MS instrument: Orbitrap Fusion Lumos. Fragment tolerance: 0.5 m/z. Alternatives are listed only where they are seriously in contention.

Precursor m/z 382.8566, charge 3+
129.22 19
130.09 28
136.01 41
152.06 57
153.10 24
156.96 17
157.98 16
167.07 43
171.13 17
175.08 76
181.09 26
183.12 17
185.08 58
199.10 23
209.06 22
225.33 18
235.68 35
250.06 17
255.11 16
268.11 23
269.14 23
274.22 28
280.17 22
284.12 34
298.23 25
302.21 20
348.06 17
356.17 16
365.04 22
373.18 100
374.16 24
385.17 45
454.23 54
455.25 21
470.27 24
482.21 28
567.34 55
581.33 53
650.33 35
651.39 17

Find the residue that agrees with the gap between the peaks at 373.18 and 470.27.
They sit 97.09 apart, and that matches proline (P) (residue mass 97.05).

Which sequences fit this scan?
TPSLPT[Phospho]PPTR
Posterior probability: 0.85
Runners-up: ERSPPLT[Phospho]PK[Acetyl] (0.10)
More than one sequence is compatible with the scan.

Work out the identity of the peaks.
171.13 [a2]; 175.08 [y1]; 181.09 [b2-H2O]; 199.10 [b2]; 235.68 [y4²⁺]; 268.11 [b3-H2O]; 356.17 [y3-NH3]; 373.18 [y3]; 374.16 [y3 13C]; 470.27 [y4]

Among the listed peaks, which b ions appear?
b2.

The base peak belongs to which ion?
The ion y3 accounts for m/z 373.18: the last 3 residues (PTR), charge 1+.

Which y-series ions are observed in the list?
y1, y3 and y4.